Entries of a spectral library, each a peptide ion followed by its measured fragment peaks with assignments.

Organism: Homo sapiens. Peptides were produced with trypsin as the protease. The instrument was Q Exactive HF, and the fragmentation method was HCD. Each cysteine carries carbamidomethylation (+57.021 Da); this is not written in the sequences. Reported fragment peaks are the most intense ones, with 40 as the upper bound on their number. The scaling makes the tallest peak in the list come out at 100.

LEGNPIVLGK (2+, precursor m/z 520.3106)
72.081 30 immonium V
74.060 8
84.044 13 immonium E-H2O
84.081 18 immonium K-NH3
85.011 5
86.096 100 immonium L/I
87.055 3 immonium N
101.071 4
102.055 15 immonium E
103.021 3
110.071 14
120.081 13
129.048 7
129.102 16 y1-H2O+
130.086 5 y1-NH3+
134.993 4
136.075 9
147.113 8 y1+
159.112 3
167.056 7
173.128 3
175.119 6
183.149 5 internal-PI-CO
204.134 4 y2+
211.144 4 internal-PI
215.139 24 a2+
223.986 4
243.134 12 b2+
244.166 5
267.112 4
299.062 13
301.058 4
310.213 6 internal-PIV
317.219 8 y3+
325.187 3 internal-NPI
345.976 3
416.285 5 y4+
568.344 4
626.425 10 y6+
797.487 8 y8+
Est. probability: 0.99

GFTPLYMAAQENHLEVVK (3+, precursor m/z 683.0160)
143.118 44
147.113 61 y1+
159.092 14
166.966 16
171.113 28
173.055 22
173.129 19 y3++
175.119 28
177.102 100 a2+
181.098 14
183.149 87
187.107 21
201.123 21
205.097 63 b2+
207.113 12
210.823 26
211.144 61
215.139 13
219.113 15
246.182 20 y2+
249.160 15
267.114 21
277.155 14
294.183 18
295.112 13
302.099 13
306.145 19 b3+
374.207 29 internal-PLY
403.198 16 b4+
427.043 25
449.206 16
505.252 12
587.377 13 y5+
676.341 14 y12-NH3++
865.447 17
967.511 15 y8+
994.494 15
1066.533 15
1166.608 18 y10+
1237.650 22 y11+
Est. probability: 0.99